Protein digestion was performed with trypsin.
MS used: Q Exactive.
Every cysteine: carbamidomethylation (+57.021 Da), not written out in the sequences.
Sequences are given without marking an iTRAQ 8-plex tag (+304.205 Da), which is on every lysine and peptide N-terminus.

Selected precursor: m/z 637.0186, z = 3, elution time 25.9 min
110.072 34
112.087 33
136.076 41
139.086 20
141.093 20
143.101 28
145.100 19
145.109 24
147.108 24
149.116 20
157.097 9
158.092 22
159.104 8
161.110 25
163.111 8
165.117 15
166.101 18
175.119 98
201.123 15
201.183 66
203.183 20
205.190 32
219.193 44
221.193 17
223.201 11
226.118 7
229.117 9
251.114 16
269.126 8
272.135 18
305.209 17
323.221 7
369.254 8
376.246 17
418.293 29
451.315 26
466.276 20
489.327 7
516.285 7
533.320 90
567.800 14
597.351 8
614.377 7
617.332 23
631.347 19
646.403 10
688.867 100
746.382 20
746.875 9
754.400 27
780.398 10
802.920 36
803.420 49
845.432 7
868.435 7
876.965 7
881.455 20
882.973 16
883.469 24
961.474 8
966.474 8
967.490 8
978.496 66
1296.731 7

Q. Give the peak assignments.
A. y1 +R (175.119), y4 +NLN (516.285), y5 +T (617.332), y6 +Y (780.398), y8 +PT (978.496), y9 2+ +R (567.800), y11 2+ +IE (688.867), y12 2+ +D (746.382), b1 +L (418.293), b2 +D (533.320), b3 +I (646.403), b5 2+ +ER (466.276), b10 2+ (754.400), y1-NH3 (158.092), y2-NH3 (272.135), y8-NH3 (961.474), precursor-NH3 3+ (631.347), internal-DI-CO (201.123), internal-DI (229.117), immonium R-NH3 (112.087), immonium Y (136.076), cleaved tag (305.209)

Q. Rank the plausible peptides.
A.
1) LDIERPTYTNLNR (0.99)

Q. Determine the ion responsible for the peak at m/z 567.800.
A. m/z 567.800 is due to y9 2+, that is, the last 9 residues (RPTYTNLNR), charge 2+.